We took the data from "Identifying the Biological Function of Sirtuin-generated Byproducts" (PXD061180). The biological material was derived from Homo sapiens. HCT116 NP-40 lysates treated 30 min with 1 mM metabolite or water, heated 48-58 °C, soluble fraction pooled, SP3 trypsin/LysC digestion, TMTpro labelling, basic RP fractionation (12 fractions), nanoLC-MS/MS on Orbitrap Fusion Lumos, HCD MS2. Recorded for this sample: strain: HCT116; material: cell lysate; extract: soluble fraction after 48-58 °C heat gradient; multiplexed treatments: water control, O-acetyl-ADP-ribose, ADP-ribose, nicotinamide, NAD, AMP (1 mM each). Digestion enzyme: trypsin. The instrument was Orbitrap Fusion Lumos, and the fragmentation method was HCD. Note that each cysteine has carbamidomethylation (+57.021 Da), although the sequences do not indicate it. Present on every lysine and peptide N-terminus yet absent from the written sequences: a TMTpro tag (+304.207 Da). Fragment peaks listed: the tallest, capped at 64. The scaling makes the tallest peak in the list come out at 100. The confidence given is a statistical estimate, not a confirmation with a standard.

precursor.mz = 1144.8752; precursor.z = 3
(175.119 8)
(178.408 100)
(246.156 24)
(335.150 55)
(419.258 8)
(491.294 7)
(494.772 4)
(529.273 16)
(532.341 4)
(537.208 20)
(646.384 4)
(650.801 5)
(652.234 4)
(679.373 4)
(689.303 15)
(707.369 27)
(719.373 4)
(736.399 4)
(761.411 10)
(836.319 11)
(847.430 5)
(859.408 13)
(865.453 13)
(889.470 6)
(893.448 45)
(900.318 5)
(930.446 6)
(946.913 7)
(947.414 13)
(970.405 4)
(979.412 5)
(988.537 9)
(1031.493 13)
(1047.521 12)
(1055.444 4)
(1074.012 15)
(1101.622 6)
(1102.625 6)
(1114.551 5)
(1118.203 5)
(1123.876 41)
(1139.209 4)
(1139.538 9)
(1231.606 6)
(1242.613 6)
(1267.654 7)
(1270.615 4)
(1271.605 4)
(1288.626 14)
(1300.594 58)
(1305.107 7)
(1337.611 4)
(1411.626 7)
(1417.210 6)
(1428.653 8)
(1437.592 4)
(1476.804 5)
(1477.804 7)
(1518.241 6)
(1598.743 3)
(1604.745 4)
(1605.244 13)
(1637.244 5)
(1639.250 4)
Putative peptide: NLNDQVLFIDQGNRPLFEDM(+15.99)TDSDCR (99%)
Mods: oxidation on M20 | Formula: C138[13C]7H227N39[15N]2O51S2 | Mass error: -0.3 ppm | Intensity explained: 24% | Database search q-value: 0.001 | Taxon: Homo sapiens | Measured neutral mass: 3431.604 Da | Order taken from the database: F8-D10, Q11-D19, M20-T21, S23-D24
Fragment assignments: y(1) 175.119, y(2) 335.150, y(4) 537.208, y(5) 652.234, y(7) 900.318, b(1) 419.258, b(2) 532.341, b(3) 646.384, b(4) 761.411, b(5) 889.470, b(6) 988.537, b(7) 1101.622, b(10) 1476.804, y(7)-CH4SO 836.319, y(12)-CH4SO 1437.592, y(16)-NH3^2 970.405, precursor-NH3^3 1139.209, b(7) iso1 1102.625, precursor-NH3^3 iso1 1139.538, b(10) iso1 1477.804